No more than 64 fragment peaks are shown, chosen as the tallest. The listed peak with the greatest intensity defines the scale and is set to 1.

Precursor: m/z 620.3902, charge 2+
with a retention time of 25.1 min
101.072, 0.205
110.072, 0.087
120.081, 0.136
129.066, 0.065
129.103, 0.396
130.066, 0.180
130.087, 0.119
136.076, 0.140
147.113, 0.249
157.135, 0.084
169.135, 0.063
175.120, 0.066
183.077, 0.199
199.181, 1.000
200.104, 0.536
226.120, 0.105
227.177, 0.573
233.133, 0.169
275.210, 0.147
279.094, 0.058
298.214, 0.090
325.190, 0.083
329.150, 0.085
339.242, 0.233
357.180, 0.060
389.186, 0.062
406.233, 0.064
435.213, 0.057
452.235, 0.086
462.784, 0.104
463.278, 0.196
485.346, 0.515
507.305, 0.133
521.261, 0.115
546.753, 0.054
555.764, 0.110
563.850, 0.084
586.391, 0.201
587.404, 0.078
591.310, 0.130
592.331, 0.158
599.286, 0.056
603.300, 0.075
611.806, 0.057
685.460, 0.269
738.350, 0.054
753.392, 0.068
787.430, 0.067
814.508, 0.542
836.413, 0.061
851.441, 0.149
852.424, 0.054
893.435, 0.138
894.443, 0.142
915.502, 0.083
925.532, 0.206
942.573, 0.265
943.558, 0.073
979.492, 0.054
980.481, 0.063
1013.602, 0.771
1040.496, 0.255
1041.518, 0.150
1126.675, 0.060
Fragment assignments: Imm-Q (101.072), y1-H2O (129.103), y1-NH3 (130.087), y1 (147.113), a2 (199.181), int(AQ) (200.104), b2 (227.177), y2 (275.210), b3 (298.214), int(AQE) (329.150), int(PLK) (339.242), int(QEV) (357.180), y8-H2O++ (462.784), y8-NH3++ (463.278), y4 (485.346), y9++ (507.305), y10++ (563.850), y5 (586.391), y6 (685.460), y7 (814.508), y8-NH3 (925.532), y8 (942.573), y9 (1013.602), y10 (1126.675)
Possible peptides:
1. LLAQEVTPLKK [99%]
Mods: none
Error: +4.9 ppm
Matched intensity: 64%
Protein's organism: Saccharomyces cerevisiae
Order not shown by the fragments: P8-L9
Probably mixed in: M(ox)LQLM(ox)SETVR, charge 2, m/z 620.31; its peaks: y1 (175.120), b3 (389.186), y5 (591.310), y6 (738.350), y8 (979.492)

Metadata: Organism of origin: Saccharomyces cerevisiae. Recorded for this sample: material: mitochondria; genotype: fmp40 deletion; method: Orbitrap Exploris 480, DDA positive mode. Proteins were proteolysed with trypsin. The experiment used HCD for fragmentation.